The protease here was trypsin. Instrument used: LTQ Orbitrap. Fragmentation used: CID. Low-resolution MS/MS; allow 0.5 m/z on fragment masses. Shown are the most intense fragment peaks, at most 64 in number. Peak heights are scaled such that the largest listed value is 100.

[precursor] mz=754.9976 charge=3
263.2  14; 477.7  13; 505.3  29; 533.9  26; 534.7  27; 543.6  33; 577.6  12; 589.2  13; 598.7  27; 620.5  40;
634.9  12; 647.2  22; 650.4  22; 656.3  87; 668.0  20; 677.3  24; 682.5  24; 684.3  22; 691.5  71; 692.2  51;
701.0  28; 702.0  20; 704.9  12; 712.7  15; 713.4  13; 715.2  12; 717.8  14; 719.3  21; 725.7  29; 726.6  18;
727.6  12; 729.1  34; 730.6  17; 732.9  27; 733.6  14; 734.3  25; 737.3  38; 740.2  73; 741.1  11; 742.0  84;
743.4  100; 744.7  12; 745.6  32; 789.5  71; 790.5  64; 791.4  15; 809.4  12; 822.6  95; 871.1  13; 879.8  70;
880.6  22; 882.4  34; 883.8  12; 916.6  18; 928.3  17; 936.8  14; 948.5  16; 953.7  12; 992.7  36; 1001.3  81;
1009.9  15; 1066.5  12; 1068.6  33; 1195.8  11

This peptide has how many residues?
19 residues long.

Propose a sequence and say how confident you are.
FHEFHSPALEDADFDNKPM[Oxidation]
Chance of being right: 0.98
Other possibilities: none found

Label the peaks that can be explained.
822.6,b_14²⁺
1001.3,b_17²⁺
740.2,y_13²⁺
691.5,y_12²⁺ or b_12²⁺
879.8,b_15²⁺
620.5,y_5
882.4,y_7 or b_7
1068.6,y_9
505.3,y_4
534.7,y_9²⁺
533.9,b_9²⁺
682.5,b_12-H2O²⁺ or y_12-H2O²⁺
668.0,b_17³⁺
916.6,y_16-H2O²⁺
263.2,y_2
871.1,b_15-H2O²⁺
1066.5,b_9

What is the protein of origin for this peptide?
EH domain-containing protein 3 (EHD3, Q9NZN3), residues 42 to 60 (other genes whose proteins hold it: 1).

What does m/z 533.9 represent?
That's b_9²⁺ at m/z 533.9, in other words the first 9 residues (FHEFHSPAL), charge 2+.

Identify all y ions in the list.
y2, y4, y5, y9 and y13.

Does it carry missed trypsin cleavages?
It has none.